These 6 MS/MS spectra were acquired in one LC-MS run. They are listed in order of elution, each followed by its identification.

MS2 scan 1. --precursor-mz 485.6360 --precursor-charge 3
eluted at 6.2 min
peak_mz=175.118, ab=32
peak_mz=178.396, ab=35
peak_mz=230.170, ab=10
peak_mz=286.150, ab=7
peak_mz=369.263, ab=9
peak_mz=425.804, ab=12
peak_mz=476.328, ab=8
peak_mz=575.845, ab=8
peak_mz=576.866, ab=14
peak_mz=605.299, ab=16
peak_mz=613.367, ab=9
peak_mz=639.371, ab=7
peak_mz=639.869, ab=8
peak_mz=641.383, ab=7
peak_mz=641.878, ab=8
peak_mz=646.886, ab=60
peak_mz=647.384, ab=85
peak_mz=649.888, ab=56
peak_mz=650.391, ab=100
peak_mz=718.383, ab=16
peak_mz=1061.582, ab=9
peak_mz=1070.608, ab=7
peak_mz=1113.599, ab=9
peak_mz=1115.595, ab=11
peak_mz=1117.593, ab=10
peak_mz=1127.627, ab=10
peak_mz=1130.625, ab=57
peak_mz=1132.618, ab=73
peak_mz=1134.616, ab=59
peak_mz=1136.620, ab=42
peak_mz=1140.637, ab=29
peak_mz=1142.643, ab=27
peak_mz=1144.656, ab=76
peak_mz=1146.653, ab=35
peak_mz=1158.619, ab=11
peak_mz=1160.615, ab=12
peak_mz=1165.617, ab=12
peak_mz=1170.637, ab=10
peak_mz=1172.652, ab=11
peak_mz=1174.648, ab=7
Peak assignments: y1 at 175.118 | y2-NH3 at 286.150 | b1^2 at 369.263 | b2^2 at 425.804 | b3^2 at 476.328 | b5^2 at 576.866 | y5 at 605.299 | y6 at 718.383
Likeliest peptide: (+304.21)-K(+304.21)ITSNQR
Confidence in the match: high, 90%
Lower-ranked matches: none

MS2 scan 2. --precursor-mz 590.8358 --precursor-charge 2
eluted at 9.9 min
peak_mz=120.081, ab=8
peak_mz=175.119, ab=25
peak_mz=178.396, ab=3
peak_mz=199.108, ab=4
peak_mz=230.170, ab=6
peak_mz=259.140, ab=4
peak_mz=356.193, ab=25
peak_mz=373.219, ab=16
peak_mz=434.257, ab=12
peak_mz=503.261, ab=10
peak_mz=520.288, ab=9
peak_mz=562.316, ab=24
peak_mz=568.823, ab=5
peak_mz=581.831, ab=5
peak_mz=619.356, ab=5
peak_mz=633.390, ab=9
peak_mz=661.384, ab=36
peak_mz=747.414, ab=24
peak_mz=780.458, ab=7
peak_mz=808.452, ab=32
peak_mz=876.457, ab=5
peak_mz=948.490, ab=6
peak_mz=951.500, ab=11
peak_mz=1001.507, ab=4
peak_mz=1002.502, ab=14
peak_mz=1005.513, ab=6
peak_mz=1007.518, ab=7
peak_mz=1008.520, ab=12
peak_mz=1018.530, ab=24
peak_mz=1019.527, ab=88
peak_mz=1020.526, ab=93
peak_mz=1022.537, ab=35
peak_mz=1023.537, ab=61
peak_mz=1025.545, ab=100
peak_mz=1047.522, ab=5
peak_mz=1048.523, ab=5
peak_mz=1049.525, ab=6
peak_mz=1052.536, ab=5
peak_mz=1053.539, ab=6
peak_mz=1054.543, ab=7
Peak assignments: imm. F at 120.081 | y1 at 175.119 | y2-NH3 at 259.140 | y3-NH3 at 356.193 | y3 at 373.219 | b1 at 434.257 | y4-NH3 at 503.261 | y4 at 520.288 | b2 at 562.316 | precursor-H2O^2 at 581.831 | y5 at 619.356 | a3 at 633.390 | b3 at 661.384 | y6 at 747.414 | a4 at 780.458 | b4 at 808.452
Likeliest peptide: (+304.21)-EQVFPTR
Confidence in the match: very high, 99%
Lower-ranked matches: none

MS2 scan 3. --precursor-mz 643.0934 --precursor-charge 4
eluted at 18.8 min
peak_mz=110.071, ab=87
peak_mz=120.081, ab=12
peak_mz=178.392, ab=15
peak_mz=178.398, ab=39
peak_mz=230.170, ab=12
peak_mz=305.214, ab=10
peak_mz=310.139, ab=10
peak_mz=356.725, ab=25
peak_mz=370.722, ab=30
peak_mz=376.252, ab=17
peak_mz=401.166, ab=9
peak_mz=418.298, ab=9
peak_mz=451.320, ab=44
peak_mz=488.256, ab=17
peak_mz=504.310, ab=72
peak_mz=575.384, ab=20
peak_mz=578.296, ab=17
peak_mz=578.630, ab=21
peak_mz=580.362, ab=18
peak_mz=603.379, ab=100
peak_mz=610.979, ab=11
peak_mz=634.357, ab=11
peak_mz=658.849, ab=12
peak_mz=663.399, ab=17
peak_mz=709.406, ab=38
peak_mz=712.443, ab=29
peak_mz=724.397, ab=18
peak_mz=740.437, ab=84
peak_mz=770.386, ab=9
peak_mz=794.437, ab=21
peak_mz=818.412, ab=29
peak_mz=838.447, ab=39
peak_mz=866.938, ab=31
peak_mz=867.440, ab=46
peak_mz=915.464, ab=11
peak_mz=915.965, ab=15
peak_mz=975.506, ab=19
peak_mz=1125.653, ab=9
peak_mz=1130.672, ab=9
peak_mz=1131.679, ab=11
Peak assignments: imm. H at 110.071 | imm. F at 120.081 | cleaved tag at 305.214 | internal PPD at 310.139 | b4^2 at 370.722 | b1 at 376.252 | internal PDST at 401.166 | y1 at 451.320 | y5^2 at 488.256 | b2 at 504.310 | a3 at 575.384 | y12^3 at 578.296 | y12^3 iso1 at 578.630 | y2 at 580.362 | b3 at 603.379 | b10-H2O^2 at 658.849 | y3 at 709.406 | a4 at 712.443 | b11^2 at 724.397 | b4 at 740.437 | y11^2 at 818.412 | y4 at 838.447 | y12^2 at 866.938 | y12^2 iso1 at 867.440 | y13^2 at 915.464 | y13^2 iso1 at 915.965 | y5 at 975.506
Likeliest peptide: (+304.21)-AQVHPPPDSTLFHEEEK(+304.21)
Confidence in the match: very high, 99%
Lower-ranked matches: none

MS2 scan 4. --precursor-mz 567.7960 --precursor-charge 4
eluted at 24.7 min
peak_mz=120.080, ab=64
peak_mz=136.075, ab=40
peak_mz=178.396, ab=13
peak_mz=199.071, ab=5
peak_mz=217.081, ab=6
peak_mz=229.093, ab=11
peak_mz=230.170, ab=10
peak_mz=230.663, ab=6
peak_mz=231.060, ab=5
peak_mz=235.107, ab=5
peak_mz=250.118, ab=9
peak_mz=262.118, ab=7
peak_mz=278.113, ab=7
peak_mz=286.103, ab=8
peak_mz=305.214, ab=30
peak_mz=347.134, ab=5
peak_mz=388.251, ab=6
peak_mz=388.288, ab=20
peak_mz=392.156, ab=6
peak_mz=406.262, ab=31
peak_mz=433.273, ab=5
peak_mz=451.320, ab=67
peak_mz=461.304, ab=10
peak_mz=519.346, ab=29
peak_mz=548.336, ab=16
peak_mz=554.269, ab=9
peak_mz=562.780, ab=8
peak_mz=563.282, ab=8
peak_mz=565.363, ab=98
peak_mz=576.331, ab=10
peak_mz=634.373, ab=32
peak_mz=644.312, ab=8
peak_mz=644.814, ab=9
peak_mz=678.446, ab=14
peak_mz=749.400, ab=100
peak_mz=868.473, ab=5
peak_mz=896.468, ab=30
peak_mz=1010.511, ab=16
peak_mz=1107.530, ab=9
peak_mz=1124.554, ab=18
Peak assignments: imm. F at 120.080 | imm. Y at 136.075 | internal SE-H2O at 199.071 | internal SE at 217.081 | internal NN at 229.093 | internal DD at 231.060 | internal NY-CO at 250.118 | internal FN at 262.118 | internal NY at 278.113 | cleaved tag at 305.214 | internal NNY at 392.156 | b1 at 406.262 | y1 at 451.320 | b2 at 519.346 | y2-NH3 at 548.336 | y2 at 565.363 | b3 at 634.373 | y3 at 678.446 | b4 at 749.400 | a5 at 868.473 | b5 at 896.468 | b6 at 1010.511 | b7-NH3 at 1107.530 | b7 at 1124.554
Likeliest peptide: (+304.21)-TLDDFNNYSSEINK(+304.21)
Confidence in the match: very high, 99%
Lower-ranked matches: none

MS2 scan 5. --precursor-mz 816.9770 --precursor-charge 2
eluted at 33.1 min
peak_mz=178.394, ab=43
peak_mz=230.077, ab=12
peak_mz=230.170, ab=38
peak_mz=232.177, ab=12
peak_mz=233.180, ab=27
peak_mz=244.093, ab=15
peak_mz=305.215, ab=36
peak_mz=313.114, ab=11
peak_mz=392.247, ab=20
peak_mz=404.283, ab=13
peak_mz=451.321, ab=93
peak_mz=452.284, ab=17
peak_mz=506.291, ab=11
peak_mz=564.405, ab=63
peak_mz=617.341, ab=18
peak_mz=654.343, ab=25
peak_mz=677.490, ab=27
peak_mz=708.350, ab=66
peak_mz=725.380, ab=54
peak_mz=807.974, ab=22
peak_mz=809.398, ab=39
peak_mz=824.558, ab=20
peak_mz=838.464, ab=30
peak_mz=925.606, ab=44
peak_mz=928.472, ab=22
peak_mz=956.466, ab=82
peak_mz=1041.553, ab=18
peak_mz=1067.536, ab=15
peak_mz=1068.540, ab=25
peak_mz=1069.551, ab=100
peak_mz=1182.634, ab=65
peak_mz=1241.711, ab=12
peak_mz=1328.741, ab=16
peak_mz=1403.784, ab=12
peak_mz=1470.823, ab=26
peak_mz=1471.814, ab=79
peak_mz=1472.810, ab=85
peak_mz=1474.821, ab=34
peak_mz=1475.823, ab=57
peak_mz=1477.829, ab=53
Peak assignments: cleaved tag at 305.215 | b1 at 392.247 | y1 at 451.321 | b2 at 506.291 | y2 at 564.405 | y3 at 677.490 | b4 at 708.350 | precursor-H2O^2 at 807.974 | b5 at 809.398 | y4 at 824.558 | y5 at 925.606 | a6 at 928.472 | b6 at 956.466 | a7 at 1041.553 | b7 at 1069.551 | b8 at 1182.634 | y8 at 1241.711
Likeliest peptide: (+304.21)-SNSDTFLLK(+304.21)
Confidence in the match: very high, 99%
Lower-ranked matches: none

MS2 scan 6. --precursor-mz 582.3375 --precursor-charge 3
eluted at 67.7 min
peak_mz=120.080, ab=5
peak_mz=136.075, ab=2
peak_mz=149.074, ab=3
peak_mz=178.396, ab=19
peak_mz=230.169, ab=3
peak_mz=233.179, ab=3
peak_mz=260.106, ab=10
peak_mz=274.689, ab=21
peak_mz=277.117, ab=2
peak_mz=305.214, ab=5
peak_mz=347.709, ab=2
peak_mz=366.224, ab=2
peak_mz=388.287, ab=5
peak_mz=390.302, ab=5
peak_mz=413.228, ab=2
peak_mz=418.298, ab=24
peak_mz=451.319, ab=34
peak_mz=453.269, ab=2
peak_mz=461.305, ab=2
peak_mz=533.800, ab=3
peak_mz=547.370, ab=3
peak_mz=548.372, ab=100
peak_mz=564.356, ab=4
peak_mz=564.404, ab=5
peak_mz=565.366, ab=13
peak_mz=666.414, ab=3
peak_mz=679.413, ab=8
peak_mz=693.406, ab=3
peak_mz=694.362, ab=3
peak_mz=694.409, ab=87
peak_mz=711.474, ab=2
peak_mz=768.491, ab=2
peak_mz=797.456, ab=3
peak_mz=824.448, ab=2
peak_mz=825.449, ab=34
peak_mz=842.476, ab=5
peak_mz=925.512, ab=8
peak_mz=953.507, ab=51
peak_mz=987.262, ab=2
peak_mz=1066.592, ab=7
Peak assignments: imm. F at 120.080 | internal MQ at 260.106 | y2^2 at 274.689 | internal FE at 277.117 | cleaved tag at 305.214 | a1 at 390.302 | b1 at 418.298 | y1 at 451.319 | y2 at 548.372 | b2 at 565.366 | a3 at 666.414 | y3 at 679.413 | b3 at 694.409 | a4 at 797.456 | b4 at 825.449 | a5 at 925.512 | b5 at 953.507 | b6 at 1066.592
Likeliest peptide: (+304.21)-IFEMQLMPK(+304.21)
Confidence in the match: very high, 99%
Lower-ranked matches: none

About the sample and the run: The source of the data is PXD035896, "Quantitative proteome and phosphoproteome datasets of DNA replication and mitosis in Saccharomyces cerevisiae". In terms of species, the sample is from Saccharomyces cerevisiae. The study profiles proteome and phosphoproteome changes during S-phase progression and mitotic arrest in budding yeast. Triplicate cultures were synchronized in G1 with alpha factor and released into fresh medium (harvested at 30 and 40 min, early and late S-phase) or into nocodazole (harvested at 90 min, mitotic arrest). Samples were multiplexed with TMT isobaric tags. Cells harvested by centrifugation, rinsed with 20% TCA, digested, TMT-labelled and multiplexed; proteome and phosphopeptide-enriched fractions analysed on Orbitrap Fusion Lumos and Orbitrap Eclipse. Conditions of this sample: strain: W303; material: cells; genotype: wild type; medium: YEPD (yeast extract, peptone, glucose); method: TMT isobaric labelling. enzyme=trypsin. Fragmented using HCD.